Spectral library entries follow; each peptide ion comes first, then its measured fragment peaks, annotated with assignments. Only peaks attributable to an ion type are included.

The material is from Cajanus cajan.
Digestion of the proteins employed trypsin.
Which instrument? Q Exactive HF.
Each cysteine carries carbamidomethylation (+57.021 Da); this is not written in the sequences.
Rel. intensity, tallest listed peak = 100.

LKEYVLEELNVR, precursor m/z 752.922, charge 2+
<pre>
mass=136.076;height=10 [imm. Y]
mass=175.119;height=26 [y1]
mass=240.135;height=5 [internal-KE-H2O]
mass=242.186;height=20 [b2]
mass=258.145;height=6 [internal-KE]
mass=353.219;height=5 [b3-H2O]
mass=371.228;height=21 [b3]
mass=501.311;height=6 [y4]
mass=520.277;height=5 [internal-KEYV]
mass=630.357;height=23 [y5]
mass=696.380;height=8 [y11^2]
mass=759.400;height=36 [y6]
mass=872.484;height=76 [y7]
mass=971.551;height=42 [y8]
mass=1134.615;height=56 [y9]
mass=1263.656;height=100 [y10]
</pre>
Confidence: 0.99

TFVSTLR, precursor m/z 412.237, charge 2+
<pre>
mass=158.092;height=4 [y1-NH3]
mass=175.119;height=22 [y1]
mass=187.144;height=3 [internal-TL-CO]
mass=215.140;height=3 [internal-TL]
mass=221.129;height=100 [a2]
mass=249.123;height=16 [b2]
mass=271.176;height=9 [y2-NH3]
mass=288.203;height=5 [y2]
mass=372.224;height=3 [y3-NH3]
mass=389.251;height=3 [y3]
mass=459.256;height=4 [y4-NH3]
mass=476.283;height=43 [y4]
mass=557.341;height=6 [y5-H2O]
mass=558.327;height=3 [y5-NH3]
mass=575.351;height=84 [y5]
mass=722.420;height=7 [y6]
</pre>
Confidence: 0.99

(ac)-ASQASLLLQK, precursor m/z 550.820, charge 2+
<pre>
mass=130.086;height=34 [y1-NH3]
mass=147.113;height=63 [y1]
mass=183.077;height=23 [b2-H2O]
mass=201.087;height=18 [b2]
mass=257.161;height=33 [y2-H2O]
mass=258.145;height=60 [y2-NH3]
mass=275.172;height=54 [y2]
mass=287.135;height=13 [internal-SQA]
mass=311.134;height=42 [b3-H2O]
mass=314.207;height=34 [internal-SLL]
mass=329.146;height=30 [b3]
mass=385.244;height=29 [internal-ASLL]
mass=388.255;height=58 [y3]
mass=400.183;height=27 [b4]
mass=427.293;height=12 [internal-SLLL]
mass=469.204;height=32 [b5-H2O]
mass=501.339;height=43 [y4]
mass=582.289;height=16 [b6-H2O]
mass=614.423;height=22 [y5]
mass=701.456;height=77 [y6]
mass=772.492;height=100 [y7]
mass=883.527;height=30 [y8-NH3]
</pre>
Confidence: 0.99

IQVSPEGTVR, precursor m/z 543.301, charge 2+
<pre>
mass=175.119;height=10 [y1]
mass=185.092;height=2 [internal-SP]
mass=200.139;height=4 [internal-QV-CO]
mass=214.155;height=3 [a2]
mass=225.123;height=15 [b2-NH3]
mass=227.103;height=2 [internal-PE]
mass=228.134;height=2 [internal-QV]
mass=242.150;height=42 [b2]
mass=297.155;height=3 [internal-QVS-H2O]
mass=315.167;height=1 [internal-QVS]
mass=329.679;height=8 [y6^2]
mass=341.218;height=5 [b3]
mass=432.256;height=16 [y4]
mass=477.753;height=6 [y9-H2O^2]
mass=561.300;height=4 [y5]
mass=640.338;height=2 [y6-H2O]
mass=641.325;height=4 [y6-NH3]
mass=658.351;height=39 [y6]
mass=728.359;height=3 [y7-NH3]
mass=745.384;height=60 [y7]
mass=826.444;height=4 [y8-H2O]
mass=844.452;height=100 [y8]
mass=955.484;height=11 [y9-NH3]
mass=972.509;height=6 [y9]
</pre>
Confidence: 0.99

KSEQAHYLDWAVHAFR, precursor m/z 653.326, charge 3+
<pre>
mass=136.076;height=100 [imm. Y]
mass=159.091;height=63 [imm. W]
mass=175.119;height=20 [y1]
mass=209.103;height=15 [internal-AH]
mass=216.134;height=5 [b2]
mass=265.644;height=16 [y4^2]
mass=273.134;height=4 [internal-HY-CO]
mass=301.129;height=6 [internal-HY]
mass=308.170;height=7 [internal-AVH]
mass=315.180;height=13 [y5^2]
mass=322.186;height=7 [y2]
mass=341.169;height=7 [b6^2]
mass=393.224;height=33 [y3]
mass=416.178;height=4 [internal-SEQA]
mass=422.699;height=13 [b7^2]
mass=435.223;height=5 [y7-NH3^2]
mass=513.257;height=5 [y4-NH3]
mass=527.245;height=5 [b5-NH3]
mass=528.242;height=6 [b9-NH3^2]
mass=530.282;height=60 [y4]
mass=536.757;height=24 [b9^2]
mass=544.269;height=4 [b5]
mass=629.351;height=40 [y5]
mass=681.331;height=37 [b6]
mass=700.388;height=50 [y6]
mass=707.853;height=4 [y11^2]
mass=844.397;height=14 [b7]
mass=886.467;height=58 [y7]
mass=915.436;height=20 [y15^2]
mass=1001.493;height=48 [y8]
mass=1072.495;height=21 [b9]
mass=1114.580;height=41 [y9]
mass=1277.639;height=29 [y10]
</pre>
Confidence: 0.99